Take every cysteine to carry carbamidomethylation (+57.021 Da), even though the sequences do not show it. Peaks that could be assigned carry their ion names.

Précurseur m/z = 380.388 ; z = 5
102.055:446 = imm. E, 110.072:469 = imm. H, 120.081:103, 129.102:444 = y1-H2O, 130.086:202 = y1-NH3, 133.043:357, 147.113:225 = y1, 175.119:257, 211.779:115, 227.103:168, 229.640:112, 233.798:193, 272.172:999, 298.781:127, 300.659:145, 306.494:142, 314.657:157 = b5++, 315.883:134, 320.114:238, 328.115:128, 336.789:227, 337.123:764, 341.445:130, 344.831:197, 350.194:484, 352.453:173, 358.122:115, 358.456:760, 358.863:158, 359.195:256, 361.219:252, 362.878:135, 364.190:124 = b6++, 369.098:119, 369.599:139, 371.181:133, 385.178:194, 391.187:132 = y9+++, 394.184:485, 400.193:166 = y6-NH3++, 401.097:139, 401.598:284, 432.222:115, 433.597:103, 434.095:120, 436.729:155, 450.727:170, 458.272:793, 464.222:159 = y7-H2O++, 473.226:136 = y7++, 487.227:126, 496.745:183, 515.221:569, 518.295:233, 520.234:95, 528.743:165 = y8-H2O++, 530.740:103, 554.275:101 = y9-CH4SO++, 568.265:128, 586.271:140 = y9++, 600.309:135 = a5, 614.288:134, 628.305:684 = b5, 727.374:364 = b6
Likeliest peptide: IDRNEVPEEQEHM(+15.99)KK, strong, 90%
PTMs: oxidation on M13 | Chemical formula: C78H128N24O29S | Share of listed intensity explained: 27% | Protein match: 1-acyl-sn-glycerol-3-phosphate acyltransferase epsilon (Agpat5, Q9D1E8) | Location: 266-280 | Measured neutral mass: 1896.904 Da | Order taken from the database: I1-E5, P7-E8, E9-K14

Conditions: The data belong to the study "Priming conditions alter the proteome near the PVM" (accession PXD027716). The sample was obtained from Mus musculus. Recorded for this sample: strain: T. gondii ME49 expressing GFP and luciferase; material: bone marrow-derived dendritic cells; treatment: Toxoplasma gondii infection; time: 2 h post-infection. Digestion: trypsin. The spectra come from Q Exactive HF, and fragmentation was by HCD.